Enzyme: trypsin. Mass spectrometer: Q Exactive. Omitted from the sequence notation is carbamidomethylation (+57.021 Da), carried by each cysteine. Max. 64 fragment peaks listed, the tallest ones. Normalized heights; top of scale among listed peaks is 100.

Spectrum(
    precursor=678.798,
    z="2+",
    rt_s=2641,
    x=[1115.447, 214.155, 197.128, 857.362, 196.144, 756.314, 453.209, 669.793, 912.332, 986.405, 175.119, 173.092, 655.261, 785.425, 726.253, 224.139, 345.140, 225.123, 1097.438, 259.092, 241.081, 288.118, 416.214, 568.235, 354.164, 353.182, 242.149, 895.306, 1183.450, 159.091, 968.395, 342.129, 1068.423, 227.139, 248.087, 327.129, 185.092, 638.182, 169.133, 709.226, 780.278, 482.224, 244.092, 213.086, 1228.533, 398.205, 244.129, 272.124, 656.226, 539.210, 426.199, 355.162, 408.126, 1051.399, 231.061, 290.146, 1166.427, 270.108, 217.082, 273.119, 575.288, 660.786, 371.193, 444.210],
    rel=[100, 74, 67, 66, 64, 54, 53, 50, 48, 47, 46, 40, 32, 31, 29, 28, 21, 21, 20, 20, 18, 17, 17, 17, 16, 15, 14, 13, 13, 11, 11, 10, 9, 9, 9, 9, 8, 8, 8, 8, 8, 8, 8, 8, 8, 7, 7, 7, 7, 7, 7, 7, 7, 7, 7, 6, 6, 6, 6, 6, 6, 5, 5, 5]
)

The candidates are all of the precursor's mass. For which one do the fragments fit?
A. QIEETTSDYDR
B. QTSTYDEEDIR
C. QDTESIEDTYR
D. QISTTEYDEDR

QIEETTSDYDR, candidate A. The b and y ion matches total 12 for A, 2 for B, 4 for C and 5 for D.

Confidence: 0.99
Peak annotations: 175.12 is y1 +R, 290.15 is y2 +D, 453.21 is y3 +Y, 568.24 is y4 +D, 655.26 is y5 +S, 756.31 is y6 +T, 857.36 is y7 +T, 986.41 is y8 +E, 1115.45 is y9 +E, 1228.53 is y10 +I, 242.15 is b2 +QI, 371.19 is b3 +E, 273.12 is y2-NH3, 968.40 is y8-H2O, 1097.44 is y9-H2O, 224.14 is b2-H2O, 225.12 is b2-NH3, 353.18 is b3-H2O, 354.16 is b3-NH3, 482.22 is b4-H2O, 214.16 is a2, 669.79 is precursor-H2O++, 241.08 is internal EE-H2O, 259.09 is internal EE